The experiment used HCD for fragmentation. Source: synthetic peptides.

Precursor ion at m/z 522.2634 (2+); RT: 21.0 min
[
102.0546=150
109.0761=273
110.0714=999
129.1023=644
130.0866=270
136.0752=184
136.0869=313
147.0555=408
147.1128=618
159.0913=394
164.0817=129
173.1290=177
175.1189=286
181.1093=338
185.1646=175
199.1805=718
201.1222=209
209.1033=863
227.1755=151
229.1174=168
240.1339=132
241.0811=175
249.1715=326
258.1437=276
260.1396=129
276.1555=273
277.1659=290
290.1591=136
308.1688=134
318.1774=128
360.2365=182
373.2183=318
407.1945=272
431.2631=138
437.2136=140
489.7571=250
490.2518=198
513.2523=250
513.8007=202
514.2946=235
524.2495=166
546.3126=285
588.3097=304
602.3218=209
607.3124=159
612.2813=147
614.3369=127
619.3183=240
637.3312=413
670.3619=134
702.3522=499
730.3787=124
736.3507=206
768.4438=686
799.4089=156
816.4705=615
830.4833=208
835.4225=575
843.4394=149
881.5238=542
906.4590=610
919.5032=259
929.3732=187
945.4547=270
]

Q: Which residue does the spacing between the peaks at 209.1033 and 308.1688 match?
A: The gap comes to 99.0655. The residue that fits is valine (V), residue mass 99.0684.

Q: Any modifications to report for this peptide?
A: Negative.

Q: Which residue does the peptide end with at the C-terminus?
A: K, that is, lysine.

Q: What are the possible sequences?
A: HAVESLMEK
Match probability: 99%

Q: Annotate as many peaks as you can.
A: 147.1128: y1 | 276.1555: y2 | 407.1945: y3 | 607.3124: y5 | 736.3507: y6 | 835.4225: y7 | 906.4590: y8 | 209.1033: b2 | 308.1688: b3 | 437.2136: b4 | 524.2495: b5 | 637.3312: b6 | 129.1023: y1-18 | 130.0866: y1-17 | 258.1437: y2-18 | 290.1591: b3-18 | 619.3183: b6-18 | 181.1093: a2 | 513.2523: parent-18^2 | 102.0546: imm. E | 110.0714: imm. H
Probably mixed in: VGWNSQPTR [z=2] - 175.1189: y1 | 373.2183: y3 | 588.3097: y5 | 702.3522: y6 | 945.4547: y8